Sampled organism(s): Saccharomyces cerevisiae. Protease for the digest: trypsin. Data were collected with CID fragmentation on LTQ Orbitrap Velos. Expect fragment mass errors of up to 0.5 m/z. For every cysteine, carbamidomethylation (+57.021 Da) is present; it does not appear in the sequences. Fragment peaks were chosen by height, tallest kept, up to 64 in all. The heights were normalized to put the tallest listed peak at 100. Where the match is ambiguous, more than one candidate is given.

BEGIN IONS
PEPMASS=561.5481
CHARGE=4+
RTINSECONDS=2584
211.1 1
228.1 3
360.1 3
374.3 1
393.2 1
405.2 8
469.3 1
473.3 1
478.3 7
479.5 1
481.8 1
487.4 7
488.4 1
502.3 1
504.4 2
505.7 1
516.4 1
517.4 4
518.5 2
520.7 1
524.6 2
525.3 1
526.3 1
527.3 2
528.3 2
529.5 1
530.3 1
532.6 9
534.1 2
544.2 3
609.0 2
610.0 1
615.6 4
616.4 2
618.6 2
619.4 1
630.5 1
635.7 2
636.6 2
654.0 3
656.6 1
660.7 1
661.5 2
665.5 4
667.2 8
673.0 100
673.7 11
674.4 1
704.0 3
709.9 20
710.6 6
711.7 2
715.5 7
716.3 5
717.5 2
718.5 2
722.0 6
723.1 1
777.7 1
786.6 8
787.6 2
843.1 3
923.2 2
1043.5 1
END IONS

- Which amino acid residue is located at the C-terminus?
  Lysine (K).

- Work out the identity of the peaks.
  228.1 is b2, 487.4 is y9++, 609.0 is y11++, 665.5 is y12++, 673.0 is y18+++, 715.5 is y19+++, 722.0 is y13++, 786.6 is y14++, 843.1 is y15++, 923.2 is y16++

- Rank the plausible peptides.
  VQGNCIEILKDEKNEVVGAK
Match confidence: high, 99%